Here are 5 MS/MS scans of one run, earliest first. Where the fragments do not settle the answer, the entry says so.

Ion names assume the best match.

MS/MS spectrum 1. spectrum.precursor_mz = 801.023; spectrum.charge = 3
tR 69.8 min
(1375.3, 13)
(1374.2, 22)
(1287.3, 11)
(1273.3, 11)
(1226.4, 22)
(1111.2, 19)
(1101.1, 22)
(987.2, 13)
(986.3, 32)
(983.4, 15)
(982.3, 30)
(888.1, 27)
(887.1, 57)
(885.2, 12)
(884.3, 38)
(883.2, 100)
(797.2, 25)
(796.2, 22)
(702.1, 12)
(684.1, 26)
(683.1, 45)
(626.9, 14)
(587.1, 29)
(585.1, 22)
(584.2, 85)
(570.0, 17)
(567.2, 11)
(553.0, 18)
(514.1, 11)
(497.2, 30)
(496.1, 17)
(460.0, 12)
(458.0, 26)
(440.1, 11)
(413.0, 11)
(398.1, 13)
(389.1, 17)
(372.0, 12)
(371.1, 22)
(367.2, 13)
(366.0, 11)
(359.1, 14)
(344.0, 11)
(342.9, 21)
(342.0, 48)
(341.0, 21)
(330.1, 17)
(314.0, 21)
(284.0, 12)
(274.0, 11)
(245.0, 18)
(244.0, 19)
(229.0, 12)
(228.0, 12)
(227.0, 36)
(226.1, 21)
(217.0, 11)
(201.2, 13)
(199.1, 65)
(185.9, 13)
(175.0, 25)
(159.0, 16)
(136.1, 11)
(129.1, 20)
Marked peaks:
| m/z | ion |
|---|---|
| 175.0 | y1 |
| 227.0 | b2-NH3 |
| 244.0 | b2 |
| 341.0 | b3-H2O |
| 342.0 | y6 2+ or b3-NH3 |
| 359.1 | b3 |
| 413.0 | b4-NH3 |
| 440.1 | y3 |
| 497.2 | y4 |
| 570.0 | b6-H2O |
| 584.2 | y5 |
| 585.1 | y5 iso1 |
| 683.1 | y6 |
| 684.1 | y6 iso1 |
| 796.2 | y7 |
| 883.2 | y8 |
| 884.3 | y8 iso1 |
| 982.3 | y9 |
| 983.4 | y9 iso1 |
| 986.3 | y19 2+ |
| 1111.2 | y10 |
| 1226.4 | y11 |
Putative peptide: QDDATGAGQDSEN[Deamidated]EVSLVSGHQR
Est. probability: 0.35

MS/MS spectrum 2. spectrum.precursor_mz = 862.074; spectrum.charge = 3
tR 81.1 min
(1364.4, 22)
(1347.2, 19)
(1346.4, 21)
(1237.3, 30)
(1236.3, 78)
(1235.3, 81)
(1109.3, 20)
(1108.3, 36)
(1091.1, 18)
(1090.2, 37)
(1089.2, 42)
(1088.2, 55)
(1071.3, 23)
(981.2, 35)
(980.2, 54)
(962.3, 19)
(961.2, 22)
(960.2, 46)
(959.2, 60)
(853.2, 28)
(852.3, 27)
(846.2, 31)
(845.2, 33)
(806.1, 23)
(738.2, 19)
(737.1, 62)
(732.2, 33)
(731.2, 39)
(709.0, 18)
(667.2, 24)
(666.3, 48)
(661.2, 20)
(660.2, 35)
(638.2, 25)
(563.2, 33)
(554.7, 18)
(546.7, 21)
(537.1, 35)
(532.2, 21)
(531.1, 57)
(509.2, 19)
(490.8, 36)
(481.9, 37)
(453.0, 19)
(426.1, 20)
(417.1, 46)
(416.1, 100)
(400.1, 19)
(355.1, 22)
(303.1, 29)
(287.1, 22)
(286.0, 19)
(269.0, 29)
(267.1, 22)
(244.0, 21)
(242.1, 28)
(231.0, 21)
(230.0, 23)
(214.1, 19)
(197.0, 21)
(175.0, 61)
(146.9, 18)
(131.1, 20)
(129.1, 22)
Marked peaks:
| m/z | ion |
|---|---|
| 175.0 | y1 |
| 269.0 | b3-H2O or b5 2+ |
| 286.0 | y2-NH3 |
| 287.1 | b3 |
| 303.1 | y2 |
| 400.1 | b4 |
| 416.1 | y3 |
| 490.8 | b9 2+ |
| 531.1 | y4 |
| 532.2 | y4 iso1 |
| 537.1 | b5 |
| 554.7 | b10 2+ |
| 660.2 | y5 |
| 666.3 | b6 or b12-H2O 2+ |
| 731.2 | y6 |
| 737.1 | b7 |
| 738.2 | b7 iso1 |
| 845.2 | y7 |
| 852.3 | b8 |
| 959.2 | y8 |
| 960.2 | y8 iso1 |
| 980.2 | b9 |
| 981.2 | b9 iso1 |
| 1071.3 | y9-NH3 |
| 1088.2 | y9 |
| 1089.2 | y9 iso1 |
| 1108.3 | b10 |
| 1109.3 | b10 iso1 |
| 1235.3 | y10 |
| 1236.3 | y10 iso1 |
| 1346.4 | y11-NH3 |
| 1347.2 | y11-NH3 iso1 |
Putative peptide: GTQLHEAN[Deamidated]QQLQFENNAEDLQR
Est. probability: 0.65
Could also be: GTQLHEANQ[Deamidated]QLQFENNAEDLQR, probability 0.20

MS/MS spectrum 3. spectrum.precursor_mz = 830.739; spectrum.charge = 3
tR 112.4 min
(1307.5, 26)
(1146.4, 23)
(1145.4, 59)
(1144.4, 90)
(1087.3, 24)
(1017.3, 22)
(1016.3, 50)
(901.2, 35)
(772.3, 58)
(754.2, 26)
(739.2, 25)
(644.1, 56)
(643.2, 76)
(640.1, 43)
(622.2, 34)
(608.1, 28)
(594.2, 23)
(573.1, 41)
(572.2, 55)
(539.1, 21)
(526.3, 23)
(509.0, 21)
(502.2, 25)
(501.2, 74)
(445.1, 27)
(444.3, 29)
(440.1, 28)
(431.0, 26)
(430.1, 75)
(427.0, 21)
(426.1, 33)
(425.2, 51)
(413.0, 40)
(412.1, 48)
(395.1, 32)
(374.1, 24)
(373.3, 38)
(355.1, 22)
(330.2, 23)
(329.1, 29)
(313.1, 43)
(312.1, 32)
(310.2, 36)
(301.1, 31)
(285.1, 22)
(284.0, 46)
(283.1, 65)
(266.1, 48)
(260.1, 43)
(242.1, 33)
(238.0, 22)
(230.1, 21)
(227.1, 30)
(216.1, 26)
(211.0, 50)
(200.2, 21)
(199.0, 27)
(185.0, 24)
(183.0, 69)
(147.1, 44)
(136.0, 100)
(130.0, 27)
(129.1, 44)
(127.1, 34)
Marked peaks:
| m/z | ion |
|---|---|
| 136.0 | Imm-Y |
| 147.1 | y1 |
| 260.1 | y2 |
| 301.1 | b2 |
| 355.1 | y3-H2O |
| 373.3 | y3 |
| 430.1 | b3 |
| 431.0 | b3 iso1 |
| 444.3 | y4 |
| 501.2 | y5 |
| 502.2 | y5 iso1 |
| 509.0 | b4-H2O or y10 2+ |
| 572.2 | y6 |
| 622.2 | b5-H2O |
| 640.1 | b5 |
| 643.2 | y7 |
| 739.2 | b6 |
| 772.3 | y8 |
| 901.2 | y9 |
| 1016.3 | y10 |
| 1017.3 | y10 iso1 |
| 1087.3 | y11 |
| 1144.4 | y12 |
| 1145.4 | y12 iso1 |
| 1307.5 | y13 |
Putative peptide: EK[Carbamyl]EPIVDNTNYGADEEAAGALLK
Est. probability: 0.90
Matched intensity: 46%

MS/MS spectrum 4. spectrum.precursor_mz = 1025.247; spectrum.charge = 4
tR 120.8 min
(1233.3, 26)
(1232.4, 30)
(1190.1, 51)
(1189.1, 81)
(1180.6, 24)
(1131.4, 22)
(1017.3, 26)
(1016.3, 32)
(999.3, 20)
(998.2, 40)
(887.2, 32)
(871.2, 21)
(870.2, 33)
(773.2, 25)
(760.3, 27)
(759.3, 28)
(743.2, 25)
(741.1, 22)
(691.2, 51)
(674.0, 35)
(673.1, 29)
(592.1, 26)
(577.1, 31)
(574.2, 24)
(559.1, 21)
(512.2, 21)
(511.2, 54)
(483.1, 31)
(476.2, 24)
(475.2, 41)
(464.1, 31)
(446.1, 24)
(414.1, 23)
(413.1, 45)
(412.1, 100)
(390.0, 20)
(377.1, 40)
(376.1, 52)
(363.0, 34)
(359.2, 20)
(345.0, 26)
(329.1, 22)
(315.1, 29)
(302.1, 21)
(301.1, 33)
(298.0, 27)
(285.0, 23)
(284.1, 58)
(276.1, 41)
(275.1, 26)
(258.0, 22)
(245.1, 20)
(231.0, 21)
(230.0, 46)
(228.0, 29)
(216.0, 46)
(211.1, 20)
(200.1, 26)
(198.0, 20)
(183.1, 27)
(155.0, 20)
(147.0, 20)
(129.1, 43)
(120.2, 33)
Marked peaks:
| m/z | ion |
|---|---|
| 129.1 | y1-H2O |
| 147.0 | y1 |
| 198.0 | b2-H2O |
| 216.0 | b2 |
| 258.0 | y2-NH3 |
| 275.1 | y2 |
| 345.0 | b3-H2O |
| 359.2 | y3-NH3 |
| 363.0 | b3 |
| 376.1 | y3 |
| 446.1 | b4-H2O |
| 464.1 | b4 |
| 475.2 | y4 |
| 574.2 | b5-H2O |
| 592.1 | b5 |
| 673.1 | b6-H2O |
| 691.2 | b6 |
| 759.3 | y7 |
| 773.2 | b7-NH3 |
| 887.2 | y8 |
| 1016.3 | y9 |
| 1017.3 | y9 iso1 |
| 1131.4 | y10 |
| 1189.1 | y21 2+ |
| 1232.4 | y11 |
| 1233.3 | y11 iso1 |
Putative peptide: NTFTQVVQGN[Deamidated]EFQNIPGEQVTEEQFTDEQGNIVTKK
Est. probability: 0.30
Could also be: NTFTQVVQGNEFQN[Deamidated]IPGEQVTEEQFTDEQGNIVTKK, probability 0.30; NTFTQVVQGNEFQ[Deamidated]NIPGEQVTEEQFTDEQGNIVTKK, probability 0.10; NTFTQVVQGNEFQNIPGEQVTEEQFTDEQGNIVTKK picked at isotope +1, probability 0.10

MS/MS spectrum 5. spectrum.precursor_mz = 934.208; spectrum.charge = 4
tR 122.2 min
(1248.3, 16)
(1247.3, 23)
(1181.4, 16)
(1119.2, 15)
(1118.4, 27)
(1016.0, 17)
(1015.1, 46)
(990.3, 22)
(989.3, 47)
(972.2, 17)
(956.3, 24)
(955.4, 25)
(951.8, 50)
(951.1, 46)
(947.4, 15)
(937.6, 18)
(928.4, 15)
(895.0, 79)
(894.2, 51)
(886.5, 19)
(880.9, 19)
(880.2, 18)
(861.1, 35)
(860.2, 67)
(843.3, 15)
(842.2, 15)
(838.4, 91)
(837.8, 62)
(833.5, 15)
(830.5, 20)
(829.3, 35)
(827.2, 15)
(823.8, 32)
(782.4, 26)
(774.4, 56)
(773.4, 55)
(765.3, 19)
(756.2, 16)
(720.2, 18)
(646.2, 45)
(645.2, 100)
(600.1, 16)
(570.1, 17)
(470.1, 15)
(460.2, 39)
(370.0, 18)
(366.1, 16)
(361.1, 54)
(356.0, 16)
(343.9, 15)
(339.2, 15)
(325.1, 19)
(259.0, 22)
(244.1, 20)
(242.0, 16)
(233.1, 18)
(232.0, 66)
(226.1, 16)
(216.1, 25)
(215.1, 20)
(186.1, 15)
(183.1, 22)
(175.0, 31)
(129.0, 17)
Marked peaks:
| m/z | ion |
|---|---|
| 175.0 | y1 |
| 226.1 | b2 |
| 232.0 | y2 |
| 339.2 | b3 |
| 361.1 | y3 |
| 460.2 | y4 |
| 570.1 | y5-H2O |
| 600.1 | b5 |
| 645.2 | y6 |
| 646.2 | y6 iso1 |
| 756.2 | y7-NH3 |
| 773.4 | y7 |
| 837.8 | b14 2+ |
| 842.2 | b7 or y8-H2O |
| 860.2 | y8 |
| 861.1 | y8 iso1 |
| 951.1 | b16 2+ |
| 955.4 | b8 |
| 972.2 | y9-NH3 |
| 989.3 | y9 |
| 990.3 | y9 iso1 |
| 1015.1 | b17 2+ |
| 1118.4 | y10 |
| 1119.2 | y10 iso1 |
| 1181.4 | b10 |
| 1247.3 | y11 |
| 1248.3 | y11 iso1 |
Putative peptide: KPLNFQNLPEHLDQLLQVDNEEEESQGQVEGR picked at isotope +1
Est. probability: 0.70
Could also be: KPLNFQNLPEHLDQLLQVDN[Deamidated]EEEESQGQVEGR, probability 0.05

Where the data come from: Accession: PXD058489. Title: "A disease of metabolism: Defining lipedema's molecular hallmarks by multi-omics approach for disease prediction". Sample organism: Homo sapiens. Adipose tissue lysate (80 µg) separated on 10% SDS-PAGE, lane cut into eight slices, in-gel trypsin digestion, C18 ZipTip desalting; label-free LC-MS/MS on Orbitrap Fusion Lumos. Recorded for this sample: run type: fraction series; material: subcutaneous adipose tissue; fraction: gel slice 1. Proteolysis: trypsin. Spectrometer: Orbitrap Fusion Lumos. The fragment scans are low resolution (about ±0.5 m/z).